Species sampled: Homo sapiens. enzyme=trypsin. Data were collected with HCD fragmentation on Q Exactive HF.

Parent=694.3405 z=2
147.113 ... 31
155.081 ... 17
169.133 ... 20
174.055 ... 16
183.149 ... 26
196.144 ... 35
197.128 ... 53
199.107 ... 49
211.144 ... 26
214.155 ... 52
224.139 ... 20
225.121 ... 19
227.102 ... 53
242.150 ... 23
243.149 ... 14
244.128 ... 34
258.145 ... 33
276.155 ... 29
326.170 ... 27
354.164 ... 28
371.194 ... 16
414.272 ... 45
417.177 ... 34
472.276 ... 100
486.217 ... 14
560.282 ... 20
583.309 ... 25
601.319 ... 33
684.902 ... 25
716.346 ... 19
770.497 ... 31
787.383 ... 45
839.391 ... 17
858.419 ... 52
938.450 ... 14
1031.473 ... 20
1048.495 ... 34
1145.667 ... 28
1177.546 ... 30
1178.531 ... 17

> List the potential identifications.
LPEW[Trp->Kynurenin]AADEPVEK
ID confidence: 0.90

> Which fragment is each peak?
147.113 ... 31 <y1>
155.081 ... 17 <none>
169.133 ... 20 <int. PV-CO>
174.055 ... 16 <none>
183.149 ... 26 <a2>
196.144 ... 35 <none>
197.128 ... 53 <int. PV>
199.107 ... 49 <int. PE-CO>
211.144 ... 26 <b2>
214.155 ... 52 <none>
224.139 ... 20 <none>
225.121 ... 19 <none>
227.102 ... 53 <int. PE>
242.150 ... 23 <none>
243.149 ... 14 <none>
244.128 ... 34 <none>
258.145 ... 33 <y2-H2O>
276.155 ... 29 <y2>
326.170 ... 27 <int. EPV>
354.164 ... 28 <none>
371.194 ... 16 <none>
414.272 ... 45 <none>
417.177 ... 34 <int. PEW[Trp->Kynurenin]>
472.276 ... 100 <y4>
486.217 ... 14 <none>
560.282 ... 20 <none>
583.309 ... 25 <y5-H2O>
601.319 ... 33 <y5>
684.902 ... 25 <none>
716.346 ... 19 <y6>
770.497 ... 31 <none>
787.383 ... 45 <y7>
839.391 ... 17 <none>
858.419 ... 52 <y8>
938.450 ... 14 <none>
1031.473 ... 20 <y9-NH3>
1048.495 ... 34 <y9>
1145.667 ... 28 <none>
1177.546 ... 30 <y10>
1178.531 ... 17 <none>

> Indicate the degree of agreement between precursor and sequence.
That is an error of -0.2 ppm, since the calculated m/z is 694.3406.

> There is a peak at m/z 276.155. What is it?
m/z 276.155 is due to y2, that is, the last 2 residues (EK), charge 1+.